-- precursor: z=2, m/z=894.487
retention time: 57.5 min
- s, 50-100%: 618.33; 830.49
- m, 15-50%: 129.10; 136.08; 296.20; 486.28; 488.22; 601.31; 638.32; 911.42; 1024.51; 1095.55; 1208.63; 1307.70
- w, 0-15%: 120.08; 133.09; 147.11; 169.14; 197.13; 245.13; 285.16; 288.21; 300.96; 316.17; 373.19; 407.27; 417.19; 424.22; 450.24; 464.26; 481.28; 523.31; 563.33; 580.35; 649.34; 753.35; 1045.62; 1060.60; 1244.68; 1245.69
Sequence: LGNPVVIALGTN[+0.9840]GAFTDK (0.98)
Modified residues: deamidation on N12 | Share of listed intensity explained: 38% | Bond coverage: 9 of 17 | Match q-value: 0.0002 | Protein match: Acyltransferase family protein (RAK27_05825, A0AAW9K1D4) | Order taken from the database: L1-N3, P4-V5, G10-T11, G13-D17
Interpreted peaks:
mz,ion
147.11,y1 +K
638.32,y6
753.35,y7 +N[+0.9840]
911.42,y9 +GT
1024.51,y10 +L
1095.55,y11 +A
1208.63,y12 +I
1307.70,y13 +V
285.16,b3 +LGN
481.28,b5 +PV
580.35,b6 +V
129.10,y1-H2O
464.26,b5-NH3
563.33,b6-NH3
296.20,PVV internal
120.08,imm(F)

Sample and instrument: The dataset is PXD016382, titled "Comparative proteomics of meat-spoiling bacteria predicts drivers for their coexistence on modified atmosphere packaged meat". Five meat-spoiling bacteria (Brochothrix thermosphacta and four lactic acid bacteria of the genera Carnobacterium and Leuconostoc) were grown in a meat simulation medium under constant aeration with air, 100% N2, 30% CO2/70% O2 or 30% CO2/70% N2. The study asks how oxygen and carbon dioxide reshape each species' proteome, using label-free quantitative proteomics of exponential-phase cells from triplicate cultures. Sample details: material: bacterial cells; medium: meat simulation medium; time: exponential growth phase. Protease used: trypsin. Spectra from Q Exactive HF-X, fragmentation method HCD.